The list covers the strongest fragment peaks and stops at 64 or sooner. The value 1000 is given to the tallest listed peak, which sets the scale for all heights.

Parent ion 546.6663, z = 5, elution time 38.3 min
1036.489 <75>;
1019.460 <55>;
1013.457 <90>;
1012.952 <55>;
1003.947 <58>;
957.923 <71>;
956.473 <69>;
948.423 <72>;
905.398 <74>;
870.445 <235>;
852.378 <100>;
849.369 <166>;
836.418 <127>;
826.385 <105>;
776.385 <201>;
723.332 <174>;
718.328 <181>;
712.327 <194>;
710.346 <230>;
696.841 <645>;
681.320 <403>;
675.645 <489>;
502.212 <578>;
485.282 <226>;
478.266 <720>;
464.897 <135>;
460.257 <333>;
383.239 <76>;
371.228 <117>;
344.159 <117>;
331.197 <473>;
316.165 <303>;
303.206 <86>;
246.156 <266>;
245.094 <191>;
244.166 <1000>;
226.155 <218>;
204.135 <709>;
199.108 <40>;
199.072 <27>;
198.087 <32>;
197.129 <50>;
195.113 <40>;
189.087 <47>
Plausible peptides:
1) KEEDVGVERGNLETHEDSQVFSPK (0.90)
Matched intensity: 47% | Bond coverage: 8 of 23 | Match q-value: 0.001 | Stretches of unproven order: K1-D4, G6-H15, E16-S18, P23-K24
Peak labels:
1036.489 <75> y9;
1019.460 <55> y9-NH3;
1013.457 <90> b18++ 13C;
1012.952 <55> b18++;
1003.947 <58> b18-H2O++;
957.923 <71> ?;
956.473 <69> ?;
948.423 <72> ?;
905.398 <74> ?;
870.445 <235> ?;
852.378 <100> ?;
849.369 <166> ?;
836.418 <127> ?;
826.385 <105> ?;
776.385 <201> ?;
723.332 <174> ?;
718.328 <181> b19+++;
712.327 <194> ?;
710.346 <230> y19+++;
696.841 <645> ?;
681.320 <403> ?;
675.645 <489> b18+++;
502.212 <578> b4;
485.282 <226> ?;
478.266 <720> y4;
464.897 <135> ?;
460.257 <333> y4-H2O;
383.239 <76> ?;
371.228 <117> ?;
344.159 <117> ?;
331.197 <473> y3;
316.165 <303> ?;
303.206 <86> ?;
246.156 <266> ?;
245.094 <191> ?;
244.166 <1000> y2;
226.155 <218> y2-H2O;
204.135 <709> ?;
199.108 <40> ?;
199.072 <27> ?;
198.087 <32> ?;
197.129 <50> ?;
195.113 <40> ?;
189.087 <47> ?

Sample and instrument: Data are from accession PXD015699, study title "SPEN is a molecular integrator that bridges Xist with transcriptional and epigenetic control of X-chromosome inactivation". organism=Mus musculus. Conditions of this sample: material: nuclear extract; extract: GFP-trap immunoprecipitate. Proteins were digested with trypsin. Mass spectrometer: Q Exactive HF-X. Fragmentation method: HCD.